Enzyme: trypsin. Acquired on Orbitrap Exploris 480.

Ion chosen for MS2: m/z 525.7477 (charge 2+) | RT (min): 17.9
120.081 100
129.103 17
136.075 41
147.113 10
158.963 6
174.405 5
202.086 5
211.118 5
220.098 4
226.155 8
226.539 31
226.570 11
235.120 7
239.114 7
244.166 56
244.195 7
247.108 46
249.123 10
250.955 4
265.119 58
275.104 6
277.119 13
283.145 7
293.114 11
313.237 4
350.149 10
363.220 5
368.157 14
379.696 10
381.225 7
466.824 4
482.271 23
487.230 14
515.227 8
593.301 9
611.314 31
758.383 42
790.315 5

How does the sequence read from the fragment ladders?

For the precursor at m/z 525.7477 in charge state 2+, the neutral mass is 1049.481 Da.

The y ions, taken from the C-terminus, build up from water plus a proton (19.018):
y1 147.113: +128.095 = K
y2 244.166: +97.053 = P
y3 381.225: +137.059 = H
y4 482.271: +101.046 = T
y5 611.314: +129.043 = E
y6 758.383: +147.069 = F
Subtract the last y ion from the whole peptide (MH+): 292.11 = maybe E + Y; order not shown

Result: <292.11>FETHPK, incomplete where a mass is shown.

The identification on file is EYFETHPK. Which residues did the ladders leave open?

292.11 Da is EY, whose residues add up to 292.106.
The peptide's calculated mass is 1049.482 Da.

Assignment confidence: confident, 99%
Marked peaks: 120.081: immonium F, 265.119: a2+, 244.166: y2+, 758.383: y6+, 136.075: immonium Y, 611.314: y5+, 482.271: y4+, 129.103: y1-H2O+, 368.157: internal ETH, 277.119: internal FE, 293.114: b2+, 350.149: internal ETH-H2O, 249.123: internal FE-CO, 147.113: y1+, 379.696: y6++, 593.301: y5-H2O+, 515.227: internal FETH, 226.155: y2-H2O+, 239.114: internal TH, 381.225: y3+, 235.120: internal HP, 275.104: b2-H2O+, 211.118: internal TH-CO